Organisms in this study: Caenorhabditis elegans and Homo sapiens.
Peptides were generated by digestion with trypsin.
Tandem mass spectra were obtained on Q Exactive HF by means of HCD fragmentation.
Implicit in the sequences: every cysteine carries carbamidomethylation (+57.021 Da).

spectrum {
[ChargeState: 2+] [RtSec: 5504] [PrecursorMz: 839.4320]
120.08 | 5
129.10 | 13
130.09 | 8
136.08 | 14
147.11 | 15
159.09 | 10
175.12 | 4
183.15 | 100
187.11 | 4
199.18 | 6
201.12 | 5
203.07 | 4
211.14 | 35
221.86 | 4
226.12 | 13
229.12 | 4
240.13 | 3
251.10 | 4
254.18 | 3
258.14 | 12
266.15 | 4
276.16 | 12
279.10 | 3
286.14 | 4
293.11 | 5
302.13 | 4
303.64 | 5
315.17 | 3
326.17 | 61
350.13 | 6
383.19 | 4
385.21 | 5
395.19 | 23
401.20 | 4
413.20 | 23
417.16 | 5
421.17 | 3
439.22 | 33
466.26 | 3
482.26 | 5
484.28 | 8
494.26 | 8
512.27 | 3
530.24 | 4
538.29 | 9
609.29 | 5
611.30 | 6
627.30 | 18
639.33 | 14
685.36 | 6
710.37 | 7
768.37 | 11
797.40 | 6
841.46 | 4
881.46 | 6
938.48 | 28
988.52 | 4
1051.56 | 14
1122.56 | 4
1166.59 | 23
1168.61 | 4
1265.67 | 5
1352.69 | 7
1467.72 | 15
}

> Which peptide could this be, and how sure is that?
PLDSVDLGLETVYEK (confident)

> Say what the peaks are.
a2 at 183.15; b3 at 326.17; b2 at 211.14; y3 at 439.22; y8 at 938.48; y10 at 1166.59; b4-H2O at 395.19; b4 at 413.20; b6 at 627.30; y1 at 147.11; y13 at 1467.72; y5 at 639.33; imm Y at 136.08; y9 at 1051.56; y1-H2O at 129.10; y2-H2O at 258.14; y2 at 276.16; y6 at 768.37; y4 at 538.29; b5-H2O at 494.26; y1-NH3 at 130.09; a5 at 484.28; y12 at 1352.69; y7 at 881.46; b8 at 797.40; y11 at 1265.67; b6-H2O at 609.29; internal YE at 293.11; internal DSVD at 417.16; a4 at 385.21; internal TV at 201.12; internal DS at 203.07; internal DLG at 286.14; b11-H2O at 1122.56; internal DSV at 302.13; internal LD at 229.12; internal GLET at 401.20; internal SV at 187.11; b5 at 512.27